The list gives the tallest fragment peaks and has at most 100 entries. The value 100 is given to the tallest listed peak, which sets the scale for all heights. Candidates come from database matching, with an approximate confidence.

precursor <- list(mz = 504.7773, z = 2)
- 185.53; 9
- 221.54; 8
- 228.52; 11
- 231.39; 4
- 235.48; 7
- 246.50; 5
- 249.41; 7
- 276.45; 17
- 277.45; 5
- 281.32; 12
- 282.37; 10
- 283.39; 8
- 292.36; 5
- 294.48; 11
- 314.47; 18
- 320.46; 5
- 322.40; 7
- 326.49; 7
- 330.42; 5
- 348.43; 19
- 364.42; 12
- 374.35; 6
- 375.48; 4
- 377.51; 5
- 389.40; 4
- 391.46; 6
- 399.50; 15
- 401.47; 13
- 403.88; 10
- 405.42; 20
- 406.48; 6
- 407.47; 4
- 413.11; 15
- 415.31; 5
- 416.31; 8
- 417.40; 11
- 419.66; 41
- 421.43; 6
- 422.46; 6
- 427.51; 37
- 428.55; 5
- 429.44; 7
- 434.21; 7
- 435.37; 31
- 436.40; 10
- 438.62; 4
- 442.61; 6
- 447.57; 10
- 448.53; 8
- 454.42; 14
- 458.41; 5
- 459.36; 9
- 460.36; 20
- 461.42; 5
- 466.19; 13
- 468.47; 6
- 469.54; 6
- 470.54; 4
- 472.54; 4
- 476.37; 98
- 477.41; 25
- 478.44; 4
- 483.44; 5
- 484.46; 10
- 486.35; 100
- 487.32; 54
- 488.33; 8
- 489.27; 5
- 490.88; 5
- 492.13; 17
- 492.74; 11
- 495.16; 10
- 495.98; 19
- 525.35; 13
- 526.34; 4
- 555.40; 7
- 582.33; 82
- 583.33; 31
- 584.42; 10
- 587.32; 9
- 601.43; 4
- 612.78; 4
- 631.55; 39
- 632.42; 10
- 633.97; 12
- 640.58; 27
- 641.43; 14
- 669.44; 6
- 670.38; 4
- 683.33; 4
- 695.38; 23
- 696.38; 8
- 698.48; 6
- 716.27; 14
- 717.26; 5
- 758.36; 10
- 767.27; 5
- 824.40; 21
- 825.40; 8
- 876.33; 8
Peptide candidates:
- LAELGAQVAH (0.99)
PTMs: none
Formula: C44H73N13O14
Theoretical neutral mass: 1007.5400 Da
Precursor mass error: +0.1 ppm
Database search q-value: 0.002
Protein match: Uncharacterized protein (CHLRE_12g522000v5, A0A2K3D457)
Taxon: Chlamydomonas reinhardtii
Annotation: 454.42 -> y4; 525.35 -> y5; 582.33 -> y6; 695.38 -> y7; 348.43 -> y7++; 824.40 -> y8; 413.11 -> y8++; 427.51 -> b4; 484.46 -> b5; 555.40 -> b6; 683.33 -> b7; 495.98 -> precursor-H2O++; 428.55 -> b4 isotope; 526.34 -> y5 isotope; 583.33 -> y6 isotope; 696.38 -> y7 isotope; 825.40 -> y8 isotope

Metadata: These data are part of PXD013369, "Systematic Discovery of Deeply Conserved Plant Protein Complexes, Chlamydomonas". Sample origin: Chlamydomonas reinhardtii. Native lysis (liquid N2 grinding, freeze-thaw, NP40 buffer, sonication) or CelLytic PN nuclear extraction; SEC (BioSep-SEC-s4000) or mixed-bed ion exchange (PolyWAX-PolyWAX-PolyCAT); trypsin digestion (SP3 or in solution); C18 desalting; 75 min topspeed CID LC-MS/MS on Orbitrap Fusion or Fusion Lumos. The sample: run type: fraction series; material: whole cells; fraction: 50. Proteins were subjected to digestion with trypsin. Fragmentation type: CID. Expect fragment mass errors of up to 0.5 m/z.